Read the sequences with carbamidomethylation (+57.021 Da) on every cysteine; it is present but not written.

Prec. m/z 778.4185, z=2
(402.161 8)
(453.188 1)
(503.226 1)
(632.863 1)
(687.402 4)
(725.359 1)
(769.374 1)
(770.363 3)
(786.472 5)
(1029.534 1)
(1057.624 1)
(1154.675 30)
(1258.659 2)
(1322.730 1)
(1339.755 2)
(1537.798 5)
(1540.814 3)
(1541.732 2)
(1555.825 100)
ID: SEGQPGK[+86.0368]VIEVQAK
P(correct): 40%
Competing matches: another sequence or form (60%)
Precursor neutral mass: 1554.822 Da
Peaks accounted for:
| m/z | ion |
|---|---|
| 687.402 | y_6 |
| 786.472 | y_7 |
| 1057.624 | y_9 |
| 1154.675 | y_10 |
| 1339.755 | y_12 |
| 402.161 | b_4 |
| 770.363 | b_7 |
| 632.863 | y_11-H2O++ |
| 1322.730 | y_12-NH3 |
| 1555.825 | p |

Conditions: The origin of the sample is Mus musculus. Sample details: material: kidney. The peptides come from proteins digested with trypsin. The instrument in this experiment was timsTOF Pro. Charge deconvolution was applied to those fragments whose charge was readable.